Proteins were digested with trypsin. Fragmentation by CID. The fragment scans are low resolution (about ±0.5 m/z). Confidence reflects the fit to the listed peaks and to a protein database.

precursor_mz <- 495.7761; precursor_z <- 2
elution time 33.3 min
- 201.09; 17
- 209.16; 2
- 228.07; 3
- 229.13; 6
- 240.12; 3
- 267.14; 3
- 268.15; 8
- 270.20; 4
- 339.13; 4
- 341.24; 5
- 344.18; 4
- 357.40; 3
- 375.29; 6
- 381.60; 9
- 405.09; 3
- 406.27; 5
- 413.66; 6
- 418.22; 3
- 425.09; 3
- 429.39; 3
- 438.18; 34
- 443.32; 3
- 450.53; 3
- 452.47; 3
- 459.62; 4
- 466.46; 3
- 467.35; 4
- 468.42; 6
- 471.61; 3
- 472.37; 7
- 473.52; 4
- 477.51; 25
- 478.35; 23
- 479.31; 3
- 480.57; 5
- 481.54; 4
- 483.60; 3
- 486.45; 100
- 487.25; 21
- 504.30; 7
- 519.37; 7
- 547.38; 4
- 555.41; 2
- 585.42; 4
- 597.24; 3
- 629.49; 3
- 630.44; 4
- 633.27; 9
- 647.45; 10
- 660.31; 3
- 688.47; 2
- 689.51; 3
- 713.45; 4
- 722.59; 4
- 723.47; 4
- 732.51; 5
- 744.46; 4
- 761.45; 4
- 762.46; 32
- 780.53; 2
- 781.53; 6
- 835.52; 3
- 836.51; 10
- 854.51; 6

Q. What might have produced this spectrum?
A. DLDQIK[Label:13C(6)15N(2)]DK[Label:13C(6)15N(2)]
P(correct): 0.99

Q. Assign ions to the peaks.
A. prec-H2O(2+) = 486.45, y7(2+) = 438.18, y6 = 762.46, a2 = 201.09, y5 = 647.45, b7 = 836.51, y6(2+) = 381.60, b4 = 472.37, y4 = 519.37, b2 = 229.13, y3 = 406.27, y6-H2O = 744.46, b5 = 585.42, y2 = 270.20, b3 = 344.18, y5-NH3 = 630.44, y5-H2O = 629.49

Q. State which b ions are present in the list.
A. b2, b3, b4, b5 and b7.